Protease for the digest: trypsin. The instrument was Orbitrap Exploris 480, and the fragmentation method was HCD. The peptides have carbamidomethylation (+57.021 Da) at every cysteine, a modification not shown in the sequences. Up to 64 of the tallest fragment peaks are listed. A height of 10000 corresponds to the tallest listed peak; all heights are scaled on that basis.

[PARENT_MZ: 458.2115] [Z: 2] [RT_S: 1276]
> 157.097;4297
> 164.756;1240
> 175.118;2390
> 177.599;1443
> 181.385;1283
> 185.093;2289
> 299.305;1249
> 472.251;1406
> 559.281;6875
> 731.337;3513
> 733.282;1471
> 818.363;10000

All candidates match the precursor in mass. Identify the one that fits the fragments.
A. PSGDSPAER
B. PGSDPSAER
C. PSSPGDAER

Selected: A, PSGDSPAER. Matching b and y ions: 6 for A, 3 for B and 4 for C.

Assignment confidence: 0.99
Fragment ions: 175.118 y1+ | 472.251 y4+ | 559.281 y5+ | 731.337 y7+ | 818.363 y8+ | 185.093 b2+ | 157.097 a2+